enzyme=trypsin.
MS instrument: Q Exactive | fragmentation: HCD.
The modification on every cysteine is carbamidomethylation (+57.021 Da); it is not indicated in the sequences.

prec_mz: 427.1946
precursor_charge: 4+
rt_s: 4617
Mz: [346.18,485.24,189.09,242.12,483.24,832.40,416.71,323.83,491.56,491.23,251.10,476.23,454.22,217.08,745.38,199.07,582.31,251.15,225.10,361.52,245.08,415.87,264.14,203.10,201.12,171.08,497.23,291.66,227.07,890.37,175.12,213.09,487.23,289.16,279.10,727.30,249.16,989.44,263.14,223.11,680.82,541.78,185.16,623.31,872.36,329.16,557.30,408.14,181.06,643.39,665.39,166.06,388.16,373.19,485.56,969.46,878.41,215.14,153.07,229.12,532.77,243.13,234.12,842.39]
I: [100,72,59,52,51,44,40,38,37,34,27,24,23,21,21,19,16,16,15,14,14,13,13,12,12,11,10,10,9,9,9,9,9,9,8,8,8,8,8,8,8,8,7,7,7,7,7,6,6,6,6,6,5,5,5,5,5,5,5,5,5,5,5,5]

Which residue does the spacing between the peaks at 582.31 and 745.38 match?
It works out to 163.07, which fits tyrosine (Y) (residue mass 163.06).

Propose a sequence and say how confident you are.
{"DTEDYLHSYVHGGGR": "very high"}

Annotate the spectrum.
y1 (175.12) | a2 (189.09) | b2-H2O (199.07) | b2 (217.08) | internal SY-CO (223.11) | internal HS (225.10) | internal ED-H2O (227.07) | y5²⁺ (242.12) | internal ED (245.08) | internal SY (251.10) | internal LH (251.15) | internal YV (263.14) | internal DY (279.10) | y3 (289.16) | y6²⁺ (291.66) | y9³⁺ (323.83) | y4-NH3 (329.16) | y4 (346.18) | y10³⁺ (361.52) | y7²⁺ (373.19) | internal HSY (388.16) | internal EDY (408.14) | y11³⁺ (415.87) | y8²⁺ (416.71) | y12³⁺ (454.22) | y9-H2O²⁺ (476.23) | y5 (483.24) | y9²⁺ (485.24) | internal HSYV (487.23) | y13³⁺ (497.23) | y10-H2O²⁺ (532.77) | y10²⁺ (541.78) | y6 (582.31) | y11²⁺ (623.31) | y12²⁺ (680.82) | y7 (745.38) | y8 (832.40) | y9 (969.46)

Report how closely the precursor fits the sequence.
m/z calculated: 427.1946. Resulting error: 0.0 ppm.